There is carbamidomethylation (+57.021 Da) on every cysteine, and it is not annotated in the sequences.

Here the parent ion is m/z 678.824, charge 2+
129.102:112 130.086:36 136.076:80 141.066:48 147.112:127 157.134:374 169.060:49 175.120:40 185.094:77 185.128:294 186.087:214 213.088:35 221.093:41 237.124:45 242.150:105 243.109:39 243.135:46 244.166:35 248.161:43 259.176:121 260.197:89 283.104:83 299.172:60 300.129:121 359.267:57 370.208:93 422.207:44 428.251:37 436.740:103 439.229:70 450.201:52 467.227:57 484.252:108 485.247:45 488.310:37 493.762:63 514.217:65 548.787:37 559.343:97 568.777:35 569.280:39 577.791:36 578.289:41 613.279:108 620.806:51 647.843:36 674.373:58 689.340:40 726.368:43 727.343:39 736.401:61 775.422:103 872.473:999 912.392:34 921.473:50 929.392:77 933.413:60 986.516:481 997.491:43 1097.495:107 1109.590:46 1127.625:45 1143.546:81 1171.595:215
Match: YGMNPHQTPAQL
Certainty: toss-up, 40%
Not ruled out: none of these (toss-up, 60%)
Explained peaks: [(136.076, "imm. Y"), (221.093, "b2"), (242.150, "y2-H2O"), (243.135, "y2-NH3"), (428.251, "y4"), (568.777, "y10++"), (569.280, "y10++ iso1"), (613.279, "b11++"), (929.392, "b8"), (1097.495, "b10")]

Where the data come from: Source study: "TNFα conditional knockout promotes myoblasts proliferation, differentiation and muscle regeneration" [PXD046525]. The biological material was derived from Mus musculus. Sample conditions: material: primary myoblasts; genotype: floxed control (Tnf flox); time: 2 days differentiation; extract: cytoplasmic protein fraction. Cleaved with trypsin. Run on Orbitrap Exploris 480, fragmented with HCD.